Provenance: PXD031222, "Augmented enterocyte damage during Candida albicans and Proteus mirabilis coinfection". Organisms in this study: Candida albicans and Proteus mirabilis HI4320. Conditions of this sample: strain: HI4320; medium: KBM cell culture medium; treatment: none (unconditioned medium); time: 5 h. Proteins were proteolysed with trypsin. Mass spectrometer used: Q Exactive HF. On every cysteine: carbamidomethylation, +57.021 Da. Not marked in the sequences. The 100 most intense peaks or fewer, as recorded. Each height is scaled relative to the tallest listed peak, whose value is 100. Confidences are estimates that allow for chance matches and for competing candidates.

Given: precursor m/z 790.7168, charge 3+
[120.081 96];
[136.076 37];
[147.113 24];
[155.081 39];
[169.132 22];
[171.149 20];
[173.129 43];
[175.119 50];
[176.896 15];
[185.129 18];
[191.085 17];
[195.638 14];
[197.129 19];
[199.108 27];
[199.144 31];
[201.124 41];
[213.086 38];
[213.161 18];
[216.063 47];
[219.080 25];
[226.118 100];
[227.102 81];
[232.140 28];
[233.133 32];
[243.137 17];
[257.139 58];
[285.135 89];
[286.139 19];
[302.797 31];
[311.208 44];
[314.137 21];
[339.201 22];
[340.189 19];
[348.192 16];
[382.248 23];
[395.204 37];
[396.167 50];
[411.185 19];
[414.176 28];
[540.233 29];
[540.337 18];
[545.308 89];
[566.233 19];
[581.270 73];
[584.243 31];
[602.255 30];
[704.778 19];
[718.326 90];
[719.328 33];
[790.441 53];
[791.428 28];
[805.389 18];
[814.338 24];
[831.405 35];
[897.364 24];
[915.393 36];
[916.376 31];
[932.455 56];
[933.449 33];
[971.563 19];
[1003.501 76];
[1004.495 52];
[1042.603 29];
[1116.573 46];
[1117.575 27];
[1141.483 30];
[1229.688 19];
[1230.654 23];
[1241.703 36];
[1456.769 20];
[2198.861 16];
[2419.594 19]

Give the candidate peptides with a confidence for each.
HFESTPDTPEIIATIHGEGYR
Chance of being right: 99%

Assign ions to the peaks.
175.119 = y1, 395.204 = y3, 581.270 = y5, 718.326 = y6, 831.405 = y7, 932.455 = y8, 1003.501 = y9, 1116.573 = y10, 1229.688 = y11, 285.135 = b2, 414.176 = b3, 602.255 = b5, 814.338 = b7, 915.393 = b8, 1141.483 = b10, 396.167 = b3-18, 584.243 = b5-18, 897.364 = b8-18, 257.139 = a2, 185.129 = internal IA, 199.108 = internal TP, 213.086 = internal PD, 227.102 = internal PE, 286.139 = internal STP, 314.137 = internal TPD, 340.189 = internal PEI, 411.185 = internal PDTP, 540.233 = internal PDTPE, 120.081 = imm F, 136.076 = imm Y, 719.328 = y6 iso1, 1117.575 = y10 iso1

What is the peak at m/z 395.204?
m/z 395.204 represents y3, namely the last 3 residues (GYR), charge 1+.

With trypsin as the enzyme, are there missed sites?
No.